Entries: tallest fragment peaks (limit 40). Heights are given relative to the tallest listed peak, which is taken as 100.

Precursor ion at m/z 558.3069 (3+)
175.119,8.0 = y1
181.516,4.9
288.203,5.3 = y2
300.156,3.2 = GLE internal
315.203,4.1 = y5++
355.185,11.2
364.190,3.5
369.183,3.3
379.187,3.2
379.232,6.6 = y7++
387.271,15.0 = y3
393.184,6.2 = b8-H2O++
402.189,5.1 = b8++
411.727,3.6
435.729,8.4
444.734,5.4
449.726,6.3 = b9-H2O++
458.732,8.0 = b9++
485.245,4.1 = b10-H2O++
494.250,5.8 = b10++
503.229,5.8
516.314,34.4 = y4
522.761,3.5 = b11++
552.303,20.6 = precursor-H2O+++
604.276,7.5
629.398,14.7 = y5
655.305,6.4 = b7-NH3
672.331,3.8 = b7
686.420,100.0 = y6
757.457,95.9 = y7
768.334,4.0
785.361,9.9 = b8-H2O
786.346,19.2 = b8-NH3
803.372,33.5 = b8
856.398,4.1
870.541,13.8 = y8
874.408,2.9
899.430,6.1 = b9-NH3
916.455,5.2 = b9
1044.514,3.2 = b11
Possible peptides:
1) QATKDAGMIAGLEVLR [very strong]
Molecular formula: C71H125N21O23S; Monoisotopic mass: 1671.8978 Da; Matched intensity: 87%; Backbone bonds with an ion: 9 of 15; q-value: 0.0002; Observed mass: 1671.899 Da; Order not shown by the fragments: Q1-G7

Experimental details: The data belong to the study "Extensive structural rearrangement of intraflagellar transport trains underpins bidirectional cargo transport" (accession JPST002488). Sample species: Chlamydomonas reinhardtii. Sample conditions: strain: CC-4422 (dhc1b-3, mt+); genotype: dhc1b-3 temperature-sensitive dynein-2 heavy chain mutant; material: cilia; treatment: 34 °C for 10 hours, in situ DSSO cross-linking; medium: Tris-acetate-phosphate (TAP); extract: DSSO cross-linked peptides, size exclusion chromatography fraction; fraction: SEC C4. Protein digestion was performed with trypsin. Instrument | Orbitrap Eclipse.